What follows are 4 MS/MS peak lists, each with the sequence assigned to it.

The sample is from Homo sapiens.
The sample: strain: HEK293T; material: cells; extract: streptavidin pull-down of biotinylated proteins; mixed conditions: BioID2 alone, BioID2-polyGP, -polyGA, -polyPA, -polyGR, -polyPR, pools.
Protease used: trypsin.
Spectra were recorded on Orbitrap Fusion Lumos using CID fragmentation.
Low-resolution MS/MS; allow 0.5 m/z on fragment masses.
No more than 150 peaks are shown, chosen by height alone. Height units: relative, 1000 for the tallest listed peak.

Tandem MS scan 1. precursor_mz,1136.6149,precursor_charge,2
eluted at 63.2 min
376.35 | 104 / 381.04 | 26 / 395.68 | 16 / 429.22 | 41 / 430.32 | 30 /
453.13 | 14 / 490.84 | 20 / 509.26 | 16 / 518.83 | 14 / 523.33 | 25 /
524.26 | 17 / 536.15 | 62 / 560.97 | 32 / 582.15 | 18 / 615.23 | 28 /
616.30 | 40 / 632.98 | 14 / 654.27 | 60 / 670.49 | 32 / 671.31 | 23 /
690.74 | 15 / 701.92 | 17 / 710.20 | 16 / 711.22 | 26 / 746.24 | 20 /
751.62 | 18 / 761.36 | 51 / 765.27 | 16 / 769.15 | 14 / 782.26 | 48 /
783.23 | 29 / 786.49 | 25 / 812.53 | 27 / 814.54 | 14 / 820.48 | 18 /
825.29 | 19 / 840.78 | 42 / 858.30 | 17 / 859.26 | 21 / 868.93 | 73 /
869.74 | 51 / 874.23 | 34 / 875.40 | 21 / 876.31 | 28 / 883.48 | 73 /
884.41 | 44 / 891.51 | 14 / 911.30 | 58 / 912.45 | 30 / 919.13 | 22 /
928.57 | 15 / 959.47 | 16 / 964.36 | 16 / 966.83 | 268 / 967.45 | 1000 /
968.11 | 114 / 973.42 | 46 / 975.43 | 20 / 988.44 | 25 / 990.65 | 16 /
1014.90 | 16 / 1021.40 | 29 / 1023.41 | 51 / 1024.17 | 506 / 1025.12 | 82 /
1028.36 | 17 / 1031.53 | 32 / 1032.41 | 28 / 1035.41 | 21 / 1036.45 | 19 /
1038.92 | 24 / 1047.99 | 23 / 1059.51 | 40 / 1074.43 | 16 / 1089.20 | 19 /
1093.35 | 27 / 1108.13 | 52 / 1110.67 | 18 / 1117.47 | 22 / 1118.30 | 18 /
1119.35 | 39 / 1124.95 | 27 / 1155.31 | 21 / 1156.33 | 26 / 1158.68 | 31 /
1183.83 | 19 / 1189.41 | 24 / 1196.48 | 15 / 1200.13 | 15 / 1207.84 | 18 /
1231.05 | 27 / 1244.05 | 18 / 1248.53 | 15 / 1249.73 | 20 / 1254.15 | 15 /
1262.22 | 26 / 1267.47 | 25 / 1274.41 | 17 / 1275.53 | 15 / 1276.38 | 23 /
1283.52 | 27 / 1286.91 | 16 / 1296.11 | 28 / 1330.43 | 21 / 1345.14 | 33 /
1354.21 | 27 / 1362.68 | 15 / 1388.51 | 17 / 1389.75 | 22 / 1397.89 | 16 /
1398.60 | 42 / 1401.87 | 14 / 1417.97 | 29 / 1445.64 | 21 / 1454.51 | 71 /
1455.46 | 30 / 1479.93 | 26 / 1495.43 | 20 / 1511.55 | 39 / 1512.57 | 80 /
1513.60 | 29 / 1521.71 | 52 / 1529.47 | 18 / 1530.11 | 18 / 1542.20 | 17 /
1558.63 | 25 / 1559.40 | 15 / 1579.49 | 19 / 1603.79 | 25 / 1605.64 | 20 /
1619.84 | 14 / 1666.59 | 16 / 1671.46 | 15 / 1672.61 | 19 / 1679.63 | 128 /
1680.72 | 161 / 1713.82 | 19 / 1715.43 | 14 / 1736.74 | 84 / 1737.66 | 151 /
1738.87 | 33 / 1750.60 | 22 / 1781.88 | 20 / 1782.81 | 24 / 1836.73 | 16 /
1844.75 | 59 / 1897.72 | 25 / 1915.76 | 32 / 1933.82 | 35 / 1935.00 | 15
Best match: LILPVGPAGGNQMLEQYDK(+229.16) 0.99
Chemical formula: C99[13C]4H167N24[15N]O30S
Bonds covered: 14 of 18
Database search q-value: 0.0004
Neutral mass: 2271.215 Da
Identified fragments: [(376.35, "y1"), (654.27, "y3"), (782.26, "y4"), (911.30, "y5"), (1155.31, "y7"), (1283.52, "y8"), (1454.51, "y10"), (1511.55, "y11"), (1679.63, "y13"), (1736.74, "y14"), (967.45, "y16^2"), (1023.41, "y17^2"), (536.15, "b5"), (761.36, "b8"), (875.40, "b10"), (1117.47, "b12"), (1781.88, "b17"), (1915.76, "y16-NH3"), (783.23, "y4 13C"), (912.45, "y5 13C"), (1118.30, "b12 13C"), (1455.46, "y10 13C"), (1680.72, "y13 13C"), (1782.81, "b17 13C")]

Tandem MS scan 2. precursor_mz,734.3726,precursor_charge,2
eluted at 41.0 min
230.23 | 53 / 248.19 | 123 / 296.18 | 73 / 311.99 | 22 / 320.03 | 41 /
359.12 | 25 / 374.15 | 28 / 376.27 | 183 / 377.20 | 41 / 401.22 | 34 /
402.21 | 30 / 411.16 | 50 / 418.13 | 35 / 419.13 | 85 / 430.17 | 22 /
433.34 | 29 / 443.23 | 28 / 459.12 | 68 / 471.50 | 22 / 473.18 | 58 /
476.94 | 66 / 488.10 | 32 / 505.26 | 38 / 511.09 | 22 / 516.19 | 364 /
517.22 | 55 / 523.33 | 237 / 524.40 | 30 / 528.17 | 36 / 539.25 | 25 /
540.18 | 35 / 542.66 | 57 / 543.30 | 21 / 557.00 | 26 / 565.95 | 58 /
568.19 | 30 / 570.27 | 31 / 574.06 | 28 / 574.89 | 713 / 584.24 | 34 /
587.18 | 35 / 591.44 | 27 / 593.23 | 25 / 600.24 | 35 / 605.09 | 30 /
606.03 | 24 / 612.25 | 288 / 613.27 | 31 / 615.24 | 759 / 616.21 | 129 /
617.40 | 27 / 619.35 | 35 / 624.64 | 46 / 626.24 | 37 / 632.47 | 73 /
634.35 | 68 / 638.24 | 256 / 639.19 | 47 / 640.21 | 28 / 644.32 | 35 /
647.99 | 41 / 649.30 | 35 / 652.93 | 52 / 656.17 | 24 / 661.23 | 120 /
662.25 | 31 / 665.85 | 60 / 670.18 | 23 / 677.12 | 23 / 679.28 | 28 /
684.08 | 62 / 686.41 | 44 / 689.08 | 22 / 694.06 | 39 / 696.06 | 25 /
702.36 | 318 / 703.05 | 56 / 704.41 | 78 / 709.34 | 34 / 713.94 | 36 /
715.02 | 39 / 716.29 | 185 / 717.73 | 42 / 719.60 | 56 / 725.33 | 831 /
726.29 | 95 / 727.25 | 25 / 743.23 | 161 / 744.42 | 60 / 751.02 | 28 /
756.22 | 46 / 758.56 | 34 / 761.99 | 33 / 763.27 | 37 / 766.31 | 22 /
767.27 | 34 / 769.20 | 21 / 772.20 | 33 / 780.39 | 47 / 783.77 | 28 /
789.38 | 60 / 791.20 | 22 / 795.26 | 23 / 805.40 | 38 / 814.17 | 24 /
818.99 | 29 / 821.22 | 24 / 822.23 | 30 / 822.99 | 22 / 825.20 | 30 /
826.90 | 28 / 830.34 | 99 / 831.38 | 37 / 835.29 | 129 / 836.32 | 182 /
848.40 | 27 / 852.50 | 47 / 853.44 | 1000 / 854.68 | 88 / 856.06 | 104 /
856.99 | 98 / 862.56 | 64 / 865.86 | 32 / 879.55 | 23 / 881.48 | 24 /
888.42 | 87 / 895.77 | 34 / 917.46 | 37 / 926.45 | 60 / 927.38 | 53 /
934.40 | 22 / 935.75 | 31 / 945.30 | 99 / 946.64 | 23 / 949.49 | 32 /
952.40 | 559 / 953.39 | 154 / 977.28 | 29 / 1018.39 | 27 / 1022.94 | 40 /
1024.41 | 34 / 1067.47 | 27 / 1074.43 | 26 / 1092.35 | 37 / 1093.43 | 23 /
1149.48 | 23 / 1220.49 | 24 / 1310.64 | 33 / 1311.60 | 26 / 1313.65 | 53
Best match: FGDPVVQSDM(+15.99)K(+229.16) 0.99
Chemical formula: C61[13C]4H103N14[15N]O21S
Bonds covered: 8 of 10
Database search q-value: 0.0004
Neutral mass: 1466.731 Da
Identified fragments: [(376.27, "y1"), (523.33, "y2"), (638.24, "y3"), (853.44, "y5"), (952.40, "y6"), (574.89, "y8^2"), (661.23, "y10^2"), (320.03, "b3"), (516.19, "b5"), (615.24, "b6"), (743.23, "b7"), (830.34, "b8"), (945.30, "b9"), (1092.35, "b10"), (505.26, "y2-H2O"), (835.29, "y5-H2O"), (836.32, "y5-NH3"), (934.40, "y6-H2O"), (1074.43, "b10-H2O"), (377.20, "y1 13C"), (517.22, "b5 13C"), (524.40, "y2 13C"), (616.21, "b6 13C"), (639.19, "y3 13C"), (744.42, "b7 13C"), (831.38, "b8 13C"), (953.39, "y6 13C"), (1093.43, "b10 13C")]

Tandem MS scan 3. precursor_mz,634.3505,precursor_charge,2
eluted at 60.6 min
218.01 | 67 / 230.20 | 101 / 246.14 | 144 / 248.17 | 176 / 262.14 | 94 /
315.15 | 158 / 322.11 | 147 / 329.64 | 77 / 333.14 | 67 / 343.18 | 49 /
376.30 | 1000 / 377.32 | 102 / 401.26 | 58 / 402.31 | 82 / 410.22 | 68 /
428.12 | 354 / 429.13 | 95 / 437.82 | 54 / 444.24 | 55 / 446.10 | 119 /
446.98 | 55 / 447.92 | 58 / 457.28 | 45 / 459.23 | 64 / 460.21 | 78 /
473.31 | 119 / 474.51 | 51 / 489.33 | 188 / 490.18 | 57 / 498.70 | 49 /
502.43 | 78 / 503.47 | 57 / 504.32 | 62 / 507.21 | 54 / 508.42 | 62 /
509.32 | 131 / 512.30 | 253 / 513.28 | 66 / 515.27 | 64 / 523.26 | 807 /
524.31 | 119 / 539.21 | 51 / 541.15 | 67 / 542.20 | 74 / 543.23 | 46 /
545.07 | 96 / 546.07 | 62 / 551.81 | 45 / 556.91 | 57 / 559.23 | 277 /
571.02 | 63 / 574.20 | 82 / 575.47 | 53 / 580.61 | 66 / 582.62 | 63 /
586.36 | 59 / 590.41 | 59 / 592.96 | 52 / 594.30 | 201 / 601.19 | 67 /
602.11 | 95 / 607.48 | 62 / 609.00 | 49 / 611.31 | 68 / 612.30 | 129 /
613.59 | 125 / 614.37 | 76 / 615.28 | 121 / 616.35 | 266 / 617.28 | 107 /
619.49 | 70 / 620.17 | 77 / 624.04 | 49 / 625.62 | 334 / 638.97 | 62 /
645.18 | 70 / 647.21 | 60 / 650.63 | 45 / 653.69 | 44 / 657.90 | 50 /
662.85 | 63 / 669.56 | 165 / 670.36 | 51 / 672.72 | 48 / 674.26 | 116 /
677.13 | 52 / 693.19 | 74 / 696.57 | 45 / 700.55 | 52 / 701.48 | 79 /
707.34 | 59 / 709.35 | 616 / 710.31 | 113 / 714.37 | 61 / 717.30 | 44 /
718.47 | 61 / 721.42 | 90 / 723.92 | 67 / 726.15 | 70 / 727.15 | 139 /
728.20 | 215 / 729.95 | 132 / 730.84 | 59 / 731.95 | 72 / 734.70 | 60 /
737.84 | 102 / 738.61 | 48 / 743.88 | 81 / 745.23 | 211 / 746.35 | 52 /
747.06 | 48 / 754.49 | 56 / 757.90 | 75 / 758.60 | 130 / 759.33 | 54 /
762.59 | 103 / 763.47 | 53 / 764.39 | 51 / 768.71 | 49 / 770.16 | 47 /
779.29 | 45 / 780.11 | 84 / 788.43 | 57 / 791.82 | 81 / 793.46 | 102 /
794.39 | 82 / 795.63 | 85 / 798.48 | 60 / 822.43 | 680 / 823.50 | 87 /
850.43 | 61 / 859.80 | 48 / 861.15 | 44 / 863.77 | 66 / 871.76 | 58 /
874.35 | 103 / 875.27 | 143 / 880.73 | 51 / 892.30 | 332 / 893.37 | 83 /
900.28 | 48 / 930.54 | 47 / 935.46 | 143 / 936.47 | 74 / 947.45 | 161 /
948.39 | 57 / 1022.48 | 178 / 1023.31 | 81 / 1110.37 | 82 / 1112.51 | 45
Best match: NMSIIDAFK(+229.16) 0.99
Chemical formula: C54[13C]4H95N12[15N]O16S
Bonds covered: 7 of 8
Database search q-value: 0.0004
Neutral mass: 1266.686 Da
Identified fragments: [(376.30, "y1"), (523.26, "y2"), (594.30, "y3"), (709.35, "y4"), (822.43, "y5"), (935.46, "y6"), (1022.48, "y7"), (246.14, "b2"), (333.14, "b3"), (446.10, "b4"), (559.23, "b5"), (674.26, "b6"), (745.23, "b7"), (892.30, "b8"), (428.12, "b4-H2O"), (542.20, "b5-NH3"), (728.20, "b7-NH3"), (874.35, "b8-H2O"), (875.27, "b8-NH3"), (218.01, "a2"), (625.62, "parent-H2O^2"), (377.32, "y1 13C"), (524.31, "y2 13C"), (710.31, "y4 13C"), (746.35, "b7 13C"), (823.50, "y5 13C"), (893.37, "b8 13C"), (936.47, "y6 13C"), (1023.31, "y7 13C")]

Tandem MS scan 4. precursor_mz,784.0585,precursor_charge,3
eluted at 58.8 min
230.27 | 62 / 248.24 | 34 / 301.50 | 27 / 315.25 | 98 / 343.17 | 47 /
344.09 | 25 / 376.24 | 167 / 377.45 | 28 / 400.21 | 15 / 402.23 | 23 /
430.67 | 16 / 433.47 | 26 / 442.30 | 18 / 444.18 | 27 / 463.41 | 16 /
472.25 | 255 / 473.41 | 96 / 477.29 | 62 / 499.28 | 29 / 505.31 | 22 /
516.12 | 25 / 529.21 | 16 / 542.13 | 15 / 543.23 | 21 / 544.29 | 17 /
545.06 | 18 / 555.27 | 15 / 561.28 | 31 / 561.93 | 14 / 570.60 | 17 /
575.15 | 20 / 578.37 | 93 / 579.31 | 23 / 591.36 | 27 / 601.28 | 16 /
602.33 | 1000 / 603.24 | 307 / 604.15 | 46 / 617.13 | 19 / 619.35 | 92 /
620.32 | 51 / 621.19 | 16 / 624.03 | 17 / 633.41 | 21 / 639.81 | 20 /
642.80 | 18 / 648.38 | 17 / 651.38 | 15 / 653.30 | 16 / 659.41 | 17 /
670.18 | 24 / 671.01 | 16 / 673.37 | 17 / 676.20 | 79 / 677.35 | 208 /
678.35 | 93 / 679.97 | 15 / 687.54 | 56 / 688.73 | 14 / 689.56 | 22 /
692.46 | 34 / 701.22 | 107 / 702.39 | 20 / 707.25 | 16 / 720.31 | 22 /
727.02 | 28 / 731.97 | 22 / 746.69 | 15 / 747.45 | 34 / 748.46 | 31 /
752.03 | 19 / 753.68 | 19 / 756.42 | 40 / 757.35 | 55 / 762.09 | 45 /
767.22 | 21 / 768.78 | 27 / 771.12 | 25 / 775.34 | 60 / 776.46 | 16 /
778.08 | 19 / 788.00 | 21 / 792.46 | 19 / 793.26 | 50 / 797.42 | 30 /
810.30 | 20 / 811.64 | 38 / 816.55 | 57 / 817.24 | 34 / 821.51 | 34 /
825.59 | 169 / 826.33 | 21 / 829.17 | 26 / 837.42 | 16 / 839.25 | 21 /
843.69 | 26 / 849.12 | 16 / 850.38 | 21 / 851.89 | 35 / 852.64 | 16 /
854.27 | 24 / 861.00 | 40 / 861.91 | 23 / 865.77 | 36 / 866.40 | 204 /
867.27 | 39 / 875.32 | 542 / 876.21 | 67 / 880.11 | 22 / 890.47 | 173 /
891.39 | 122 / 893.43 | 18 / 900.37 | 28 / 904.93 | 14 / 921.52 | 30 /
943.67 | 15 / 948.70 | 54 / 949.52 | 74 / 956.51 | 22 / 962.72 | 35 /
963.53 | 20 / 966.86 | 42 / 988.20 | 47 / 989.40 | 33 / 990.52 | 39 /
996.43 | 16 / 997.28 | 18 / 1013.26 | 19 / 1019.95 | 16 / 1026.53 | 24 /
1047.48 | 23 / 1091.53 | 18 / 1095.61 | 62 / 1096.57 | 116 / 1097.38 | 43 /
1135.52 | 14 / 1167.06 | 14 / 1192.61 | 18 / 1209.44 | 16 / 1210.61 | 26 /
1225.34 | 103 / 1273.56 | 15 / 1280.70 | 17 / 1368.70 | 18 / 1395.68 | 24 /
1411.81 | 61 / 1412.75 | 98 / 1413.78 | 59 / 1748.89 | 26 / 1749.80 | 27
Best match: FHMVDGNVSGEFTDLVPEK(+229.16) 0.99
Chemical formula: C102[13C]4H161N24[15N]O33S
Bonds covered: 8 of 18
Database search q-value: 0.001
Neutral mass: 2349.154 Da
Identified fragments: [(376.24, "y1"), (505.31, "y2"), (602.33, "y3"), (701.22, "y4"), (775.34, "y12^2"), (861.00, "y14^2"), (900.37, "b8"), (768.78, "b14^2"), (825.59, "b15^2"), (1748.89, "b16"), (875.32, "b16^2"), (797.42, "y5-NH3"), (578.37, "b11-H2O^2"), (603.24, "y3 13C"), (702.39, "y4 13C"), (1749.80, "b16 13C")]